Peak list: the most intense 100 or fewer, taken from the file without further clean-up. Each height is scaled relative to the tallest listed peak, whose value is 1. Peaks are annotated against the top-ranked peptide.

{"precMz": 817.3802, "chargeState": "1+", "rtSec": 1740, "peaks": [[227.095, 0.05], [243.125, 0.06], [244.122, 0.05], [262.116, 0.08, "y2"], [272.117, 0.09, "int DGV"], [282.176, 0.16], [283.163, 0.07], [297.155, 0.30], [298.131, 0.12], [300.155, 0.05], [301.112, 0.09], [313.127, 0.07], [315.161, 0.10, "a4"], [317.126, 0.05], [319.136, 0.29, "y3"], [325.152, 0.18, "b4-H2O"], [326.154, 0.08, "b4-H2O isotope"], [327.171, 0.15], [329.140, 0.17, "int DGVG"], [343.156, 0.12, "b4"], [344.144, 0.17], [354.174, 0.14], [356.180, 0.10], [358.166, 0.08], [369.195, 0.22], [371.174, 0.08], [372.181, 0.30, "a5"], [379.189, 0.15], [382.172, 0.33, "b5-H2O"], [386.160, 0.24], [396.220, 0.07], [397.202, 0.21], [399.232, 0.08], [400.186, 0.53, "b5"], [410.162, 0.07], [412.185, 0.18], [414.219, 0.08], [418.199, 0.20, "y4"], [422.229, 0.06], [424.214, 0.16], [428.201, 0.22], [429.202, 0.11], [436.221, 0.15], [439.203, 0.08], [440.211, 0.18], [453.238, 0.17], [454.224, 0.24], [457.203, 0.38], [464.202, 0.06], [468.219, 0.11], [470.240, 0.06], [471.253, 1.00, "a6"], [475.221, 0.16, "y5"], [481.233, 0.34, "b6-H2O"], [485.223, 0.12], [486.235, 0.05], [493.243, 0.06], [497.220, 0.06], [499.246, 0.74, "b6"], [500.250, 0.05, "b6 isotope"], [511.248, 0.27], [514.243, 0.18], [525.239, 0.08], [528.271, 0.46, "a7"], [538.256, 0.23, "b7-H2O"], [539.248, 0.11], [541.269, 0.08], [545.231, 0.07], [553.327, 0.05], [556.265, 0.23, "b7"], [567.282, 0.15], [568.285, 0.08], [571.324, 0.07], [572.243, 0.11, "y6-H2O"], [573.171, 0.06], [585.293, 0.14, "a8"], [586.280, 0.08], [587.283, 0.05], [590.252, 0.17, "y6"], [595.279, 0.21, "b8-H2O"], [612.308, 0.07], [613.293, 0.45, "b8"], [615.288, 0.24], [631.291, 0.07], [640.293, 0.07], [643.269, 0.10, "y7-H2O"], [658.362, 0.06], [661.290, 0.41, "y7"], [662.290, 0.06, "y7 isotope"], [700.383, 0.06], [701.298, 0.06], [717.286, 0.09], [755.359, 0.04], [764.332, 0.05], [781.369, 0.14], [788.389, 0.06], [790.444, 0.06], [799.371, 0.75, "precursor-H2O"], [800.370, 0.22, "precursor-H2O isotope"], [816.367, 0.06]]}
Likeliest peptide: GVADGVGGW (confident)
Modified residues: none
Elemental formula: C36H52N10O12
Calculated mass: 816.3766 Da
Explained intensity: 51%
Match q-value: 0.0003
Protein match: Protein phosphatase PTC7 homolog (PPTC7, Q8NI37)
Residues: 75-83
Protein's organism: Homo sapiens
Measured neutral mass: 816.373 Da

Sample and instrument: The sample is from Homo sapiens. Sample conditions: material: pleural effusion cells; clinical group: epithelioid malignant pleural mesothelioma; extract: HLA class I peptides (W6/32 immunoprecipitation). Data were acquired on peptides that had not been treated with a protease. The instrument was Bruker Daltonics timsTOF series.